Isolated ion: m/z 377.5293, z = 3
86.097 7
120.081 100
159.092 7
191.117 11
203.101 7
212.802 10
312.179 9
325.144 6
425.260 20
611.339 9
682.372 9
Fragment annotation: y2 +HR = 312.18 | y3 +L = 425.26 | y4 +W = 611.34 | y5 +A = 682.37 | a2 = 191.12 | L/I immonium = 86.10 | F immonium = 120.08 | W immonium = 159.09
Top candidate: FATEAWLHR, probability 99%
Modified residues: none | Formula: C53H75N15O13 | Precursor error: -0.7 ppm | Bond coverage: 4 of 8 | Residues the ladder does not order: F1-E4, H8-R9

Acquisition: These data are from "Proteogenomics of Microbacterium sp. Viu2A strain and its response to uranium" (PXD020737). The sample analysed here came from Microbacterium sp. The digest was prepared with trypsin. The mass spectrometer was Q Exactive HF.